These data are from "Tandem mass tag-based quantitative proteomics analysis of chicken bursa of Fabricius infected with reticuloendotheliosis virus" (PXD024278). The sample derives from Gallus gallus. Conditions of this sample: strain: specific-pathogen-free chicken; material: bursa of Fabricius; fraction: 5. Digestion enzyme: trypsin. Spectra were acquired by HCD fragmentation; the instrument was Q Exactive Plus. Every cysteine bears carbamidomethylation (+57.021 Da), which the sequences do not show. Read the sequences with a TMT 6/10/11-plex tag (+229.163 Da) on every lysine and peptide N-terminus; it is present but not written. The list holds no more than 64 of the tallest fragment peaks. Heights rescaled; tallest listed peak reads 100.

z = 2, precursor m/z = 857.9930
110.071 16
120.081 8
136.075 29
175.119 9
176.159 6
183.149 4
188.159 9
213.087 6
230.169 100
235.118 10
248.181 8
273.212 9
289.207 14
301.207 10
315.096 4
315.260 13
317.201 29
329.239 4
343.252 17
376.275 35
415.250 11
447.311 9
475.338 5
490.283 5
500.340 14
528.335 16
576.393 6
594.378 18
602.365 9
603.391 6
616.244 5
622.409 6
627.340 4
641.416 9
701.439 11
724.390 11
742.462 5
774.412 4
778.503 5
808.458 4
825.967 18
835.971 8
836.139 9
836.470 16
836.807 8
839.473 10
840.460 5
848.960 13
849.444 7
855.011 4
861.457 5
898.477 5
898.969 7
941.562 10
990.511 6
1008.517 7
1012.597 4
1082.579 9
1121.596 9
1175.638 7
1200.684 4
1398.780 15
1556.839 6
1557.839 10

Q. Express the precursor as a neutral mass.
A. 1713.971 Da [(m/z − 1.00728) × 2].

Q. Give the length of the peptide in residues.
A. 12 residues long.

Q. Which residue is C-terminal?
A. That is lysine (K).

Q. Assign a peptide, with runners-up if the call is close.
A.
1) SPTSTASFIFAK, probability 0.99

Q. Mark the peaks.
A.
  120.08 immonium F
  230.17 cleaved tag
  289.21 a(1)
  317.20 b(1)
  376.28 y(1)
  447.31 y(2)
  594.38 y(3)
  774.41 b(6)
  861.46 b(7)
  941.56 y(6)
  990.51 b(8)-H2O
  1008.52 b(8)
  1012.60 y(7)
  1121.60 b(9)
  1200.68 y(9)
  1398.78 y(11)